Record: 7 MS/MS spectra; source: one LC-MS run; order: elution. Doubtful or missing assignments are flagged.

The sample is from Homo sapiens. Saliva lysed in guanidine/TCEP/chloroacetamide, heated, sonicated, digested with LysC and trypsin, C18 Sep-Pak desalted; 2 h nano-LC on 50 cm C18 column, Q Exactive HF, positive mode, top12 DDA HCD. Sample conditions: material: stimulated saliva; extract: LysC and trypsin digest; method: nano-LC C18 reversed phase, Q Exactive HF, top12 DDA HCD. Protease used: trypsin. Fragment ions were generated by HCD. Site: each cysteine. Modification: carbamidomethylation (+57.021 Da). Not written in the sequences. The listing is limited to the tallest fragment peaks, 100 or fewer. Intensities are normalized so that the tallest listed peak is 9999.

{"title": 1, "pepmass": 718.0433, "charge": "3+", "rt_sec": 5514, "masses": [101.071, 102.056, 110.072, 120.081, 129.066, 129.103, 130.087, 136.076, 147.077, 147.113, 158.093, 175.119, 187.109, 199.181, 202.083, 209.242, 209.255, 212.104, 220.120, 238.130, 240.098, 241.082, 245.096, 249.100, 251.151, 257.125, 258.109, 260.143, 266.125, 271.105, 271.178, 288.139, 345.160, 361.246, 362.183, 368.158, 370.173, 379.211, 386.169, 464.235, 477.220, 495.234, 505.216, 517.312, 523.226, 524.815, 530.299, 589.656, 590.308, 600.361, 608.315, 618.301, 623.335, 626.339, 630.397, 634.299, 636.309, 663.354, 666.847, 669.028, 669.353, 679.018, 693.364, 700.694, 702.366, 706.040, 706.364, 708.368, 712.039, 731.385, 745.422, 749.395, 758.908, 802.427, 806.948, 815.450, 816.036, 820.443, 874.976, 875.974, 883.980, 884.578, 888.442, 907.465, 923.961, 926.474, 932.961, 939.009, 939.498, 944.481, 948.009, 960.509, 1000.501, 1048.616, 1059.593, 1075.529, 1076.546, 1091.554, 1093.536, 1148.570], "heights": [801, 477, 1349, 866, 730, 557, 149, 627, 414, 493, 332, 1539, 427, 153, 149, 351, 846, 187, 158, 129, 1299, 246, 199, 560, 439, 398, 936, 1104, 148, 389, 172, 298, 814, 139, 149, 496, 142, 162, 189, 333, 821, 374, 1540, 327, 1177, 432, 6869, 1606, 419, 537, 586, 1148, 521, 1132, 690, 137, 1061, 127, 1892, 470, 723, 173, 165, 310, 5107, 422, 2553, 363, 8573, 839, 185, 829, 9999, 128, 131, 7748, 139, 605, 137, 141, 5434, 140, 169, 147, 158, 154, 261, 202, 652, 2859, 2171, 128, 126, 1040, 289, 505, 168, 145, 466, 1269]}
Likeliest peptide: EQQHLLASADTGRDLTGALR
Confidence: 99%
Ions assigned: Q immonium at 101.071; a1 at 102.056; H immonium at 110.072; int GA at 129.066; y1-NH3 at 158.093; y1 at 175.119; int QH-CO at 238.130; b2-H2O at 240.098; b2-NH3 at 241.082; int HL at 251.151; int QQ at 257.125; b2 at 258.109; int QH at 266.125; y2-NH3 at 271.178; b3-H2O at 368.158; int QHL at 379.211; b3 at 386.169; a4 at 495.234; b4-H2O at 505.216; y5 at 517.312; b4 at 523.226; y10^2+ at 530.299; y17^3+ at 589.656; a5 at 608.315; b5-H2O at 618.301; y12^2+ at 623.335; y6 at 630.397; b5 at 636.309; y13^2+ at 666.847; y14-H2O^2+ at 693.364; y14^2+ at 702.366; p-H2O^3+ at 712.039; b6-H2O at 731.385; y7 at 745.422; b6 at 749.395; y15^2+ at 758.908; b7-H2O at 802.427; y16^2+ at 815.450; y17-H2O^2+ at 874.976; y17^2+ at 883.980; b17-H2O^2+ at 888.442; b8 at 907.465; b18-H2O^2+ at 923.961; b18^2+ at 932.961; y18-H2O^2+ at 939.009; y18-NH3^2+ at 939.498; y18^2+ at 948.009; y10 at 1059.593; b10 at 1093.536

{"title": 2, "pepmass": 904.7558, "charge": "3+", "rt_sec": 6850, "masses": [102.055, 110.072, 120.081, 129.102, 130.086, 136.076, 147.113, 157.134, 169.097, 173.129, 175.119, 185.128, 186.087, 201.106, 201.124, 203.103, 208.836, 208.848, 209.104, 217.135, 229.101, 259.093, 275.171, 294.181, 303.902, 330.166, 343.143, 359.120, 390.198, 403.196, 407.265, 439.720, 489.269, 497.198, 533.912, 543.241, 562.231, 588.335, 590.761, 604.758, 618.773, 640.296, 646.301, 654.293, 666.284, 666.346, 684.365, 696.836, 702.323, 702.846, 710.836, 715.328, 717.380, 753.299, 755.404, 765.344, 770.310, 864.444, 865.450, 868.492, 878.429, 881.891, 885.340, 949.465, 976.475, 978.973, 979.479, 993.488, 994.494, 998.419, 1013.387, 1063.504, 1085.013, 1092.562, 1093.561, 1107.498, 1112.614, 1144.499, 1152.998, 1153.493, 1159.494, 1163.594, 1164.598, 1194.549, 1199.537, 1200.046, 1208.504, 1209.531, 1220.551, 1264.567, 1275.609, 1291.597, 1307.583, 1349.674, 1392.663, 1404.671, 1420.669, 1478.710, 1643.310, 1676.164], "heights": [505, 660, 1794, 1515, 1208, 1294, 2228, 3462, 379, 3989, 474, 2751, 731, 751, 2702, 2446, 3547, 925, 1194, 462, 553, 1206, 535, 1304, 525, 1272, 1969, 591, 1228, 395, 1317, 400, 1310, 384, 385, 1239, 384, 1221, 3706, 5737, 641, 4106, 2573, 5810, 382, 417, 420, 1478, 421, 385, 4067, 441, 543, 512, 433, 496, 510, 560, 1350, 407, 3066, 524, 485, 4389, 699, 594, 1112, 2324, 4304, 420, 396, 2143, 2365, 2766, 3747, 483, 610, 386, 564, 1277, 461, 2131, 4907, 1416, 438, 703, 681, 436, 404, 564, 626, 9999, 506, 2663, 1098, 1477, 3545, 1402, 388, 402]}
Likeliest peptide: ALENDPDCRHVIPMNPNTDDLFK picked at isotope +1
Confidence: 90%
Ions assigned: E immonium at 102.055; H immonium at 110.072; F immonium at 120.081; y1-H2O at 129.102; y1-NH3 at 130.086; y1 at 147.113; a2 at 157.134; b2 at 185.128; int PM-CO at 201.106; int PM at 229.101; y2 at 294.181; int PMN at 343.143; int END at 359.120; y3 at 407.265; b5 at 543.241; b10^2+ at 604.758; b6 at 640.296; y11^2+ at 646.301; b11^2+ at 654.293; b12-NH3^2+ at 702.323; y12^2+ at 702.846; b12^2+ at 710.836; int PDCRHV at 765.344; y8 at 949.465; y16^2+ at 978.973; y16^2+ 13C at 979.479; y9 at 1063.504; y18^2+ at 1085.013; b20-NH3^2+ at 1144.499; b20^2+ at 1152.998; b20^2+ 13C at 1153.493; y10 at 1194.549; y20^2+ at 1199.537; y20^2+ 13C at 1200.046; b10 at 1208.504; b21^2+ at 1209.531; y11 at 1291.597; b11 at 1307.583; a12 at 1392.663; y12 at 1404.671; b12 at 1420.669

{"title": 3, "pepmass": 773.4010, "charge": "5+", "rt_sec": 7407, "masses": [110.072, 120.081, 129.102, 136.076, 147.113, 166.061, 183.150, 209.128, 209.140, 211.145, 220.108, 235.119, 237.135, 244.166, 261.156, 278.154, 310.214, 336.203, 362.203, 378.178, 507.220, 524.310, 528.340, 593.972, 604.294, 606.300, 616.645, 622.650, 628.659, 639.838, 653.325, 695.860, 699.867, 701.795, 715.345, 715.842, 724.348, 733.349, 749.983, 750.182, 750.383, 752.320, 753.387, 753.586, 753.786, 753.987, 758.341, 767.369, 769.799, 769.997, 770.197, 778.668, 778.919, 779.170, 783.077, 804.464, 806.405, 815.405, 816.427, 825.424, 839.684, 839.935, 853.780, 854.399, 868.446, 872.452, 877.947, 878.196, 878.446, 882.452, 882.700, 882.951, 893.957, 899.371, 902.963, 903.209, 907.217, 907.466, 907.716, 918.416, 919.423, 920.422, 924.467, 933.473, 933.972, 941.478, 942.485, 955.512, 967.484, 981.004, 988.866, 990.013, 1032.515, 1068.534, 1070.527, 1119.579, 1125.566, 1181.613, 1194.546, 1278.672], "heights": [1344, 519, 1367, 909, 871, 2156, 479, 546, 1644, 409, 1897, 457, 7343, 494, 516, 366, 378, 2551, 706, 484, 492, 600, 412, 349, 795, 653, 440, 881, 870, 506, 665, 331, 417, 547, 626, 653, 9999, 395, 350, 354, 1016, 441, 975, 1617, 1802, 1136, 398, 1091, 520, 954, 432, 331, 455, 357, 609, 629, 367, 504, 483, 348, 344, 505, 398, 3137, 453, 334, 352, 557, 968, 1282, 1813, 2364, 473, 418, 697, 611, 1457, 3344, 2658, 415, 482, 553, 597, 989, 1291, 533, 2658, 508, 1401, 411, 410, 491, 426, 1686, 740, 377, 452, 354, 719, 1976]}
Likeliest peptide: VHVGDEDFVHLRVFQSLPHENKPLTLSNYQTNK picked at isotope +1
Confidence: 90%
Ions assigned: H immonium at 110.072; F immonium at 120.081; y1-H2O at 129.102; Y immonium at 136.076; y1 at 147.113; a2 at 209.140; b2 at 237.135; y2 at 261.156; b3 at 336.203; y3 at 362.203; int NYQT at 507.220; int PHENK at 606.300; b16^3+ at 622.650; y16^3+ at 628.659; y11^2+ at 639.838; y5 at 653.325; b7 at 752.320; y32^5+ at 753.387; y32^5+ 13C at 753.586; y32^5+ 13C2 at 753.786; y32^5+ 13C3 at 753.987; y6 at 767.369; p-NH3^5+ at 769.799; p-NH3^5+ 13C at 769.997; p-NH3^5+ 13C2 at 770.197; y14-H2O^2+ at 816.427; y14^2+ at 825.424; y7 at 854.399; y15^2+ at 893.957; b16-H2O^2+ at 924.467; b16^2+ at 933.473; y16-NH3^2+ at 933.972; y16^2+ at 942.485; y24^3+ at 955.512; y8 at 967.484; b17-H2O^2+ at 981.004; b17^2+ at 990.013; y9 at 1068.534; y10 at 1181.613; y11 at 1278.672

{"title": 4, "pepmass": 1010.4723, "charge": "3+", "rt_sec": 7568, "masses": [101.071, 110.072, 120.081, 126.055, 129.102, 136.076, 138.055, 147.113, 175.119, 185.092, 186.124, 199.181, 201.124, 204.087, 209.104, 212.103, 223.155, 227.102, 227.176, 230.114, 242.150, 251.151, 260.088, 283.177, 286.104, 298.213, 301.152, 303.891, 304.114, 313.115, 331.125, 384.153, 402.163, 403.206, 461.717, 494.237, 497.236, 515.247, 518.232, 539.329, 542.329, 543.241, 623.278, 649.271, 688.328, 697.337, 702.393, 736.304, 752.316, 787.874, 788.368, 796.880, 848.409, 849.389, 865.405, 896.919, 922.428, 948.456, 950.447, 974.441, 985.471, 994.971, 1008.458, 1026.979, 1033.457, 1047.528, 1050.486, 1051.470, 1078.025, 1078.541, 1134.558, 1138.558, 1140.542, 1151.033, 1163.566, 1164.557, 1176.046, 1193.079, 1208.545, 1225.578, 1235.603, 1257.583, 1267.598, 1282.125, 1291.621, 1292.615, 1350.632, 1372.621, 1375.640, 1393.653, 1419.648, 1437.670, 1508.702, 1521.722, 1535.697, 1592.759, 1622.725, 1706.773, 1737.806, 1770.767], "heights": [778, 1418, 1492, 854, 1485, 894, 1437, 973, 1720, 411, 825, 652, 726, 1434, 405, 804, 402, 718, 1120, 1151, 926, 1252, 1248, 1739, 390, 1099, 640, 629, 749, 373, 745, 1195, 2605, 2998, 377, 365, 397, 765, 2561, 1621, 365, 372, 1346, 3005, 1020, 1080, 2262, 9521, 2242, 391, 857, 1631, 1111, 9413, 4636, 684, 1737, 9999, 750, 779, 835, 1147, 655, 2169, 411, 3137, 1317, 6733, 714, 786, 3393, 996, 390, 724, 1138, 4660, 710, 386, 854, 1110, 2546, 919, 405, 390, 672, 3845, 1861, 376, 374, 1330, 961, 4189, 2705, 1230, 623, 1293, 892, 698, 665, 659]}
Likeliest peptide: HLNEEELGQ[Deamidated]LQTQASDTSVVLSMDNNR
Confidence: 80%
Other possibilities: HLNEEELGQLQ[Deamidated]TQASDTSVVLSMDNNR (confidence 10%)
These differ only in where the modification sits.
Ions assigned for the first candidate: Q immonium at 101.071; H immonium at 110.072; y1 at 175.119; int LS at 201.124; int QT-H2O at 212.103; a2 at 223.155; int QT at 230.114; int LQ at 242.150; b2 at 251.151; int SDT-H2O at 286.104; int TQA at 301.152; int SDT at 304.114; int QASD at 402.163; y3 at 403.206; b8^2+ at 461.717; b4 at 494.237; y4 at 518.232; b5 at 623.278; y5 at 649.271; b12-H2O^2+ at 688.328; b12^2+ at 697.337; y6 at 736.304; b6 at 752.316; b14-H2O^2+ at 787.874; b14-NH3^2+ at 788.368; b14^2+ at 796.880; y7 at 849.389; b7 at 865.405; b8 at 922.428; y8 at 948.456; b9-H2O at 1033.457; y9 at 1047.528; b9 at 1051.470; y10 at 1134.558; b21-H2O^2+ at 1138.558; b10 at 1164.557; y11 at 1235.603; b11 at 1292.615; y12 at 1350.632; b12-H2O at 1375.640; b12 at 1393.653; y13-H2O at 1419.648; y13 at 1437.670; y14 at 1508.702; b13 at 1521.722; b14 at 1592.759; y16 at 1737.806

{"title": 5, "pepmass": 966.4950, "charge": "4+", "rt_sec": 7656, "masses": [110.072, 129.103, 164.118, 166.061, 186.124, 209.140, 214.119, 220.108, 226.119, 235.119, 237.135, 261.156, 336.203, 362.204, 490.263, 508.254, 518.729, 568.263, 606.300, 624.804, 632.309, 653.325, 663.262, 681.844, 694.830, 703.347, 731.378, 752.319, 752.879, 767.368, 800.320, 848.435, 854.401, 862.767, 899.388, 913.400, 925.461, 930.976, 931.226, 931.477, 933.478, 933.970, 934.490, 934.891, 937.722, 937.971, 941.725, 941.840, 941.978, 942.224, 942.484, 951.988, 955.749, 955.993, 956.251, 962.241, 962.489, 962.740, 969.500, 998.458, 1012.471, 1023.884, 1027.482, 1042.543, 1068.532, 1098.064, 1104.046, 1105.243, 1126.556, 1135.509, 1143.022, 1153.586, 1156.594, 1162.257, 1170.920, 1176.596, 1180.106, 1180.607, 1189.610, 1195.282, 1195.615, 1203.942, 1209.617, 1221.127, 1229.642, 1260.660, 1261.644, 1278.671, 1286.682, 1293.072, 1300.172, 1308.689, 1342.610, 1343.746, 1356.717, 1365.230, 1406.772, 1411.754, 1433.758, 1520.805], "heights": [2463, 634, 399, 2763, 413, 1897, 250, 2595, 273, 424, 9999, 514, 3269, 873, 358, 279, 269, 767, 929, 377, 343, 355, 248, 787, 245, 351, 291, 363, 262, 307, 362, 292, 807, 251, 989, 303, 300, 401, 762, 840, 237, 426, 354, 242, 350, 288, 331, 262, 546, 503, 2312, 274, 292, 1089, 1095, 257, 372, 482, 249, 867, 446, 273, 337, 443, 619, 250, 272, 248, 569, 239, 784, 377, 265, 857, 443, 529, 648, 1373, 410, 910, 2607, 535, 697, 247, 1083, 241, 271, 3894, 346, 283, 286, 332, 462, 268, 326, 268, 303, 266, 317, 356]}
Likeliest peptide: VHVGDEDFVHLR[Deamidated]VFQSLPHENKPLTLSNYQTNK
Confidence: 75%
Other possibilities: VHVGDEDFVHLRVFQSLPHENKPLTLSNYQTNK picked at isotope +1 (confidence 10%); VHVGDEDFVHLRVFQ[Deamidated]SLPHENKPLTLSNYQTNK (confidence 10%)
Ions assigned for the first candidate: H immonium at 110.072; y1-H2O at 129.103; a2 at 209.140; int PH at 235.119; b2 at 237.135; y2 at 261.156; b3 at 336.203; y3 at 362.204; y4 at 490.263; b5 at 508.254; b10^2+ at 568.263; int PHENK at 606.300; b11^2+ at 624.804; y5 at 653.325; b12-NH3^2+ at 694.830; b12^2+ at 703.347; b7 at 752.319; b13^2+ at 752.879; y6 at 767.368; y7 at 854.401; b8 at 899.388; y16-H2O^2+ at 933.478; y32^4+ at 941.725; y32^4+ 13C at 941.978; y32^4+ 13C2 at 942.224; y16^2+ at 942.484; p-NH3^4+ at 962.241; p-NH3^4+ 13C at 962.489; p-NH3^4+ 13C2 at 962.740; b9 at 998.458; y18^2+ at 1042.543; y9 at 1068.532; y19-NH3^2+ at 1098.064; b10 at 1135.509; y30^3+ at 1176.596; y20^2+ at 1180.106; y20^2+ 13C at 1180.607; y31^3+ at 1209.617; y21-NH3^2+ at 1221.127; y21^2+ at 1229.642; y11-H2O at 1260.660; y11-NH3 at 1261.644; y11 at 1278.671; y12 at 1406.772; y13 at 1520.805

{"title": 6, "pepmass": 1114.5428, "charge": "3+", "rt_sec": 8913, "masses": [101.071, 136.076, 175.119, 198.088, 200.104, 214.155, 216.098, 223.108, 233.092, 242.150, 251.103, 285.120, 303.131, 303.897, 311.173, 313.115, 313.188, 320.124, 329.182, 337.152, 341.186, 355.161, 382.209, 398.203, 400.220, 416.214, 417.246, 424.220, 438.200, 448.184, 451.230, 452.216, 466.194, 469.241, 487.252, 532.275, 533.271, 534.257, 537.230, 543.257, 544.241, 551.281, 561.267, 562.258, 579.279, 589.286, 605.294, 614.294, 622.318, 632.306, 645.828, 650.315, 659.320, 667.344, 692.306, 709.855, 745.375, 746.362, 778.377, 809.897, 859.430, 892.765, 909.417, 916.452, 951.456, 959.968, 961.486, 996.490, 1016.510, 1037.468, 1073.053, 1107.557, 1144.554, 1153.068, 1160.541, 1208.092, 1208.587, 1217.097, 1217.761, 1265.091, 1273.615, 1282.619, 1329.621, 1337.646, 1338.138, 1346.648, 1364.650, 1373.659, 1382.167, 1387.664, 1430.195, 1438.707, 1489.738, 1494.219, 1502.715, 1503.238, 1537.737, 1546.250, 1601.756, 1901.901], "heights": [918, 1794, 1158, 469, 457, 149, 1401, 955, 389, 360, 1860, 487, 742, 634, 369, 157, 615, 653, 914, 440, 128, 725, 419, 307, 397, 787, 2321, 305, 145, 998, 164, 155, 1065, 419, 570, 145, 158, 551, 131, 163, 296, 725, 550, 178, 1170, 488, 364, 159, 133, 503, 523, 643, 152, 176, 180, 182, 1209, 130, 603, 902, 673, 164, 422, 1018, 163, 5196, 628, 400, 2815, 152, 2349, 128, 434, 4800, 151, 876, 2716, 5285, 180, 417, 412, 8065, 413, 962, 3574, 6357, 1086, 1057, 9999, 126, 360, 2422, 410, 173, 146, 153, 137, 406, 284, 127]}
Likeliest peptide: YSSQLAQMQCLISNVEAQLSEIRCDLER
Confidence: 99%
Ions assigned: Q immonium at 101.071; Y immonium at 136.076; y1 at 175.119; int SQ-H2O at 198.088; int AQ at 200.104; int QL-CO at 214.155; int SQ at 216.098; a2 at 223.108; b2-H2O at 233.092; int QL at 242.150; b2 at 251.103; int SSQ-H2O at 285.120; int SSQ at 303.131; int SQL-H2O at 311.173; int QLA at 313.188; b3-H2O at 320.124; int SQL at 329.182; y3-NH3 at 400.220; int SSQL at 416.214; y3 at 417.246; a4 at 438.200; b4-H2O at 448.184; b4 at 466.194; y4 at 532.275; a5 at 551.281; b5-H2O at 561.267; b5 at 579.279; y9^2+ at 589.286; a6 at 622.318; b6-H2O at 632.306; y10^2+ at 645.828; b6 at 650.315; y5 at 692.306; y11^2+ at 709.855; y12^2+ at 745.375; b7 at 778.377; y13^2+ at 809.897; y14^2+ at 859.430; b8 at 909.417; y15^2+ at 916.452; y16-NH3^2+ at 951.456; y16^2+ at 959.968; y7 at 961.486; y17^2+ at 1016.510; b9 at 1037.468; y18^2+ at 1073.053; y19-NH3^2+ at 1144.554; y19^2+ at 1153.068; y9-NH3 at 1160.541; y20-H2O^2+ at 1208.092; y20-NH3^2+ at 1208.587; y20^2+ at 1217.097; y10-NH3 at 1273.615; y21^2+ at 1282.619; y22-H2O^2+ at 1337.646; y22-NH3^2+ at 1338.138; y22^2+ at 1346.648; y23-NH3^2+ at 1373.659; y23^2+ at 1382.167; y24-NH3^2+ at 1430.195; y24^2+ at 1438.707; y12 at 1489.738; y25-NH3^2+ at 1494.219; y26-NH3^2+ at 1537.737; y26^2+ at 1546.250; y13-NH3 at 1601.756; y16-NH3 at 1901.901

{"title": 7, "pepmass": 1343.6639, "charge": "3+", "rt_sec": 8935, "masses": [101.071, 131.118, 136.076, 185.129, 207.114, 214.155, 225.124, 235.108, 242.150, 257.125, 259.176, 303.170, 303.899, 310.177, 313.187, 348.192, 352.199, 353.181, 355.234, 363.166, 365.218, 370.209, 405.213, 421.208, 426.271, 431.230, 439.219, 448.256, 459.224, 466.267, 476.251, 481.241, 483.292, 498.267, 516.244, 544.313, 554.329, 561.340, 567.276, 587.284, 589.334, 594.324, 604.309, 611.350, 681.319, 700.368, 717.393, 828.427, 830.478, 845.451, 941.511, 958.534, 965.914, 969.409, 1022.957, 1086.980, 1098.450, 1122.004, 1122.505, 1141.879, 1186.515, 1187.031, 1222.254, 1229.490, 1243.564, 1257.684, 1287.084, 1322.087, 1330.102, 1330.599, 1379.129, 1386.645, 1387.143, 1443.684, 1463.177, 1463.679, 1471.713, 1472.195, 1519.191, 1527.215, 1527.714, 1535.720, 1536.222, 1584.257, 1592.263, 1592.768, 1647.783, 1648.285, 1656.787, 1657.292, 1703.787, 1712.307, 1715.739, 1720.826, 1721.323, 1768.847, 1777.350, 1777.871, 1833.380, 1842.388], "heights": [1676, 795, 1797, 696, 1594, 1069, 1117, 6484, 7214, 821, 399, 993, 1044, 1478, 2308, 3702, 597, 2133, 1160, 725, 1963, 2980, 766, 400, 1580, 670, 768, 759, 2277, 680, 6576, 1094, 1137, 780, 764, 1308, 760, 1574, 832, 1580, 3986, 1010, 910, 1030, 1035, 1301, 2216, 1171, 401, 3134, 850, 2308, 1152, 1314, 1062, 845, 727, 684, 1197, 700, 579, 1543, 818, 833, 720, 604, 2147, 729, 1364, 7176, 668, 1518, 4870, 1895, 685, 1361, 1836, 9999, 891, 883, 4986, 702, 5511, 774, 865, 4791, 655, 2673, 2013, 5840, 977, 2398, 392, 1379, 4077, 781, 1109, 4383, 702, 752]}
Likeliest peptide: YALQLQQIQGLISSIEAQ[Deamidated]LSELRSEMECQNQEYK
Confidence: 99%
Ions assigned: Q immonium at 101.071; Y immonium at 136.076; int AL at 185.129; a2 at 207.114; int LQ-CO at 214.155; b2 at 235.108; int LQ at 242.150; int QQ at 257.125; y2 at 310.177; int ALQ at 313.187; b3 at 348.192; int LQL at 355.234; int QLQ at 370.209; y3-H2O at 421.208; int ALQL at 426.271; y3 at 439.219; a4 at 448.256; b4-NH3 at 459.224; b4 at 476.251; int LQLQ at 483.292; int QLQQ at 498.267; a5 at 561.340; y4 at 567.276; b5 at 589.334; y5 at 681.319; b6-NH3 at 700.368; b6 at 717.393; b7-NH3 at 828.427; b7 at 845.451; b8-NH3 at 941.511; b8 at 958.534; y15^2+ at 965.914; y7 at 969.409; y17^2+ at 1086.980; y8 at 1098.450; y18^2+ at 1122.505; y19^2+ at 1187.031; y9 at 1229.490; y20^2+ at 1243.564; y21^2+ at 1287.084; y22-NH3^2+ at 1322.087; y22^2+ at 1330.599; y23^2+ at 1387.143; y24^2+ at 1443.684; y25-H2O^2+ at 1463.177; y25-NH3^2+ at 1463.679; y25^2+ at 1472.195; y26-H2O^2+ at 1527.215; y26-NH3^2+ at 1527.714; y26^2+ at 1536.222; y27-NH3^2+ at 1584.257; y27^2+ at 1592.768; y28-H2O^2+ at 1647.783; y28-NH3^2+ at 1648.285; y28^2+ at 1656.787; y28^2+ 13C at 1657.292; y29-NH3^2+ at 1712.307; y29^2+ at 1720.826; y29^2+ 13C at 1721.323; y30-NH3^2+ at 1768.847; y30^2+ at 1777.350